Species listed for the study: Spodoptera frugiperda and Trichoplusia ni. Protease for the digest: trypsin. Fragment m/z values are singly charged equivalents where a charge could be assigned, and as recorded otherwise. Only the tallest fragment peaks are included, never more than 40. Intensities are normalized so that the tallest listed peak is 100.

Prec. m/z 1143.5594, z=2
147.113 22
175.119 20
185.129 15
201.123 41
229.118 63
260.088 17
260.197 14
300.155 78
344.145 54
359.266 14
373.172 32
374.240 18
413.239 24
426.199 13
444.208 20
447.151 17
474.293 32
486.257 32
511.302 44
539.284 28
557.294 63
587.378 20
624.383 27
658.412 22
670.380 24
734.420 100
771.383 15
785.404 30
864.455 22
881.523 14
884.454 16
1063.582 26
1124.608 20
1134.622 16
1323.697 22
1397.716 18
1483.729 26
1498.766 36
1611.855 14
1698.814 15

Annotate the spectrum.
  229.118 b2
  344.145 b3
  511.302 y4
  201.123 a2
  1498.766 y13
  624.383 y5
  147.113 y1
  1124.608 y10
  1397.716 y12
  374.240 y3
  447.151 int EDMA
  1611.855 y14
  260.197 y2
  881.523 y8

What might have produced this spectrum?
VEDMAELTC[Carbamidomethyl]LNEASVLHNIK (confidence 99%)

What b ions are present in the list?
b2 and b3.

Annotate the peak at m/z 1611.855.
m/z 1611.855: y14, the last 14 residues (LTCLNEASVLHNIK), charge 1+.

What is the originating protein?
LOW QUALITY PROTEIN: myosin heavy chain, non-muscle (LOC118264677, A0A9R0E7Q1, Spodoptera frugiperda), residues 87 to 106 (other genes whose proteins hold it: 3).

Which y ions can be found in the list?
y1, y2, y3, y4, y5, y8, y10, y12, y13 and y14.